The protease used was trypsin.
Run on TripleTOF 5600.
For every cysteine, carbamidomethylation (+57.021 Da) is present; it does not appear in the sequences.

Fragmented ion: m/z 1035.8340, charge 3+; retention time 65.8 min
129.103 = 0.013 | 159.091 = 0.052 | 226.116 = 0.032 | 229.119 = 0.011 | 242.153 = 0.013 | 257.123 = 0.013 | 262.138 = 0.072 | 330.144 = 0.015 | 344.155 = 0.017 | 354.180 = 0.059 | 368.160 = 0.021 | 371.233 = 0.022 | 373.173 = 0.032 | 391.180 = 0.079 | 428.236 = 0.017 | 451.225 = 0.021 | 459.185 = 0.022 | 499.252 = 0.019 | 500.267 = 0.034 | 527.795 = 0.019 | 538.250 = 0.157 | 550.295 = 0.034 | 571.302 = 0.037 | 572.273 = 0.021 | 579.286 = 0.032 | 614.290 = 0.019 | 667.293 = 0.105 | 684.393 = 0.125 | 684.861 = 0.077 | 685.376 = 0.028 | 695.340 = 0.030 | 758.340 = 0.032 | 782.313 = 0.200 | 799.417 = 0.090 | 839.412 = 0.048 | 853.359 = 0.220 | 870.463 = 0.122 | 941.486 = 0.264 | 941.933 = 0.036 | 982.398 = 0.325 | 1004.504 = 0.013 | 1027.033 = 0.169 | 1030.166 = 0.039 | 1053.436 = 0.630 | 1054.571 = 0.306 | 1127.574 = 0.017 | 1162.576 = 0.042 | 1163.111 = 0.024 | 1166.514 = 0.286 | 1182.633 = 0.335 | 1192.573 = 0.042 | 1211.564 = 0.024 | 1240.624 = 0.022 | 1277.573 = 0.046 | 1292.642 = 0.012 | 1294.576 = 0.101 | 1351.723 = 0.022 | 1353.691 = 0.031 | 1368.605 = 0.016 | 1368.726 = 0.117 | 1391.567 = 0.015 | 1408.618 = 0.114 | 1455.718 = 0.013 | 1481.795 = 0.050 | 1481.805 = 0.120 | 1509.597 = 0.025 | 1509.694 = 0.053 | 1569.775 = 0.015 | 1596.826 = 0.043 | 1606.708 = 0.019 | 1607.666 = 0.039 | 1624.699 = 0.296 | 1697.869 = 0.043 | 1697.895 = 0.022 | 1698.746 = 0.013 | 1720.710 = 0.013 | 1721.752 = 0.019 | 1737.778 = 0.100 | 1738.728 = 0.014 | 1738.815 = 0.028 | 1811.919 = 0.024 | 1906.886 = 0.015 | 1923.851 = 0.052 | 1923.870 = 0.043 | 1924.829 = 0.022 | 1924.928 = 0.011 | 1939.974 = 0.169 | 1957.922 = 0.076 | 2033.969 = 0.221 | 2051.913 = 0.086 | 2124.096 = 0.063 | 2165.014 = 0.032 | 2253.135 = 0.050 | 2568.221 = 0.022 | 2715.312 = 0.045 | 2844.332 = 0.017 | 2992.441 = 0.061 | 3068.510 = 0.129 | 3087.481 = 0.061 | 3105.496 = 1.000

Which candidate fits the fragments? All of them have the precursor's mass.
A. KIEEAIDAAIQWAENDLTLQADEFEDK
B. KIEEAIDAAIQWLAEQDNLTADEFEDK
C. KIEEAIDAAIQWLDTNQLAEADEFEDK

C

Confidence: very high
Peak assignments: y1-18 (129.103), imm(W) (159.091), internal ID (229.119), y2 (262.138), internal TNQ (344.155), b3 (371.233), y3-18 (373.173), y3 (391.180), internal DTNQ (459.185), b4 (500.267), b10^2+ (527.795), y4 (538.250), b5 (571.302), y5 (667.293), b6 (684.393), b12^2+ (684.861), y6 (782.313), b7 (799.417), y7 (853.359), b8 (870.463), b9 (941.486), y8 (982.398), b18^2+ (1027.033), precursor-17^3+ (1030.166), y9 (1053.436), b10 (1054.571), b21^2+ (1162.576), y10 (1166.514), b11 (1182.633), y21^2+ (1211.564), y11 (1294.576), b12 (1368.726), y12 (1408.618), b13 (1481.805), b14 (1596.826), y14-18 (1606.708), y14-17 (1607.666), y14 (1624.699), b15 (1697.869), y15 (1737.778), b16 (1811.919), y16 (1923.870), b17 (1939.974), y17 (2051.913), b19 (2124.096), y18 (2165.014), b20 (2253.135), b23 (2568.221), b24 (2715.312), b25 (2844.332), precursor (3105.496)